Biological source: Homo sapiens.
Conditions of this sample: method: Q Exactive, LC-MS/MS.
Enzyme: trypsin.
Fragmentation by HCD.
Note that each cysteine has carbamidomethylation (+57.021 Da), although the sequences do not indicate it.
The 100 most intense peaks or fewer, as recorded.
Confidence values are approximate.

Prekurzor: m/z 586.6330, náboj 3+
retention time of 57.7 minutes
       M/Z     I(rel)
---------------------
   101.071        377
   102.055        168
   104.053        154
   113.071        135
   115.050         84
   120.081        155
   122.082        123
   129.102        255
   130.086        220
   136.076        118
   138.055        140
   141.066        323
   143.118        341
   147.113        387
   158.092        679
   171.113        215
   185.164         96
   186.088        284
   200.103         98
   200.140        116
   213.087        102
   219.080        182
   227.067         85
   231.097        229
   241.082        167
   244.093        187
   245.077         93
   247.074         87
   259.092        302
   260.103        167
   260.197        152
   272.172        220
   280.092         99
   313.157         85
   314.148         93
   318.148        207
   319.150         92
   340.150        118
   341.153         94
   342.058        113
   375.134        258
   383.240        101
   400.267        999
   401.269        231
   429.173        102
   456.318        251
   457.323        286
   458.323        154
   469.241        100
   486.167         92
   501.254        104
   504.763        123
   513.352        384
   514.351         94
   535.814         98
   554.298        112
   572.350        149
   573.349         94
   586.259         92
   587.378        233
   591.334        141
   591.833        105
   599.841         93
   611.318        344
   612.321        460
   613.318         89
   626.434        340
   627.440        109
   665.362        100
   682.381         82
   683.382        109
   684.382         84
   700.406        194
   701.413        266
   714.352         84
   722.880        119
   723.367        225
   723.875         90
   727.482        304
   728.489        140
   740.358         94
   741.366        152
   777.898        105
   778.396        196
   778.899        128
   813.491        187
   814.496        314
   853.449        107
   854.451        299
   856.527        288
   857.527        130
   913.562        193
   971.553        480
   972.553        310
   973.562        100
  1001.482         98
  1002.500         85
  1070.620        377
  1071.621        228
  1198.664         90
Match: NAQDMQVDETLIPRK
Probability: 99%
Calculated monoisotopic mass: 1756.8778 Da; Precursor error: -0.3 ppm; Explained intensity: 46%; Bonds covered: 12 of 14; From protein: Sodium-dependent phosphate transport protein 4 (SLC17A3, O00476); Location: 16-30; Order not shown by the fragments: N1-A2, P13-R14
Peaks accounted for:
147.113: y1+
400.267: y3+
513.352: y4+
626.434: y5+
727.482: y6+
856.527: y7+
971.553: y8+
1070.620: y9+
535.814: y9++
599.841: y10++
665.362: y11++
722.880: y12++
186.088: b2+
314.148: b3+
429.173: b4+
129.102: y1-H2O+
130.086: y1-NH3+
383.240: y3-NH3+
591.334: y10-NH3++
777.898: y13-H2O++
778.396: y13-NH3++
158.092: a2+
375.134: int. QDM
101.071: imm Q
102.055: imm E
104.053: imm M
401.269: y3+ 13C
514.351: y4+ 13C
591.833: y10-NH3++ 13C
627.440: y5+ 13C
728.489: y6+ 13C
778.899: y13-NH3++ 13C
857.527: y7+ 13C
972.553: y8+ 13C
973.562: y8+ 13C2
1071.621: y9+ 13C